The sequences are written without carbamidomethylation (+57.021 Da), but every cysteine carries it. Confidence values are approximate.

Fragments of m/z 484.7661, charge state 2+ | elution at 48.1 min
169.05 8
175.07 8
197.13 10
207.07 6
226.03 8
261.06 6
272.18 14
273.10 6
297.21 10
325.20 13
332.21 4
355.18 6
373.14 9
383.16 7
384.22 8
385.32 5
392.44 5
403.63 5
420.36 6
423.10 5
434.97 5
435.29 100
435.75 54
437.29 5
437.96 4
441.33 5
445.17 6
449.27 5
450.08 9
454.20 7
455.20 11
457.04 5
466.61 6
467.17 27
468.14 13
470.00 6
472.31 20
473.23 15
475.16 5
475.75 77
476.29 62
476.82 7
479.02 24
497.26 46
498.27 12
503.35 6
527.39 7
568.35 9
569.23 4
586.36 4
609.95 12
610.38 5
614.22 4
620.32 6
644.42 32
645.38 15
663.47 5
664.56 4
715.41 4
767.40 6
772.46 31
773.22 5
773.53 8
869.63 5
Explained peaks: y_1 = 175.07, y_2 = 272.18, y_4 = 497.26, y_5 = 644.42, y_6 = 715.41, y_7 = 772.46, y_8++ = 435.29, b_2 = 197.13, b_4 = 325.20, b_5 = 472.31, b_5-H2O = 454.20, a_2 = 169.05, a_3 = 226.03, a_4 = 297.21, precursor-H2O++ = 475.75, y_4 iso1 = 498.27, y_5 iso1 = 645.38
Likeliest peptide: VPGAFPQPR
Confidence in the match: 99%
PTMs: none
Calculated mass: 967.5240 Da
Precursor mass error: -6.5 ppm
Backbone bonds with an ion: 7 of 8
From protein: Carbonic anhydrase (AB1Y20_018854, A0AB34JPN4)
Organism: Prymnesium parvum
Order not fixed by the main ion series: P6-Q7

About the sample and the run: The analysed material came from Prymnesium parvum. Recorded for this sample: strain: 12B1; material: lyophilized cell pellet; extract: tryptic peptides (urea/SDS lysate). Digestion was done with trypsin. Instrument and fragmentation method: Orbitrap Fusion, CID. The fragment scans are low resolution (about ±0.5 m/z).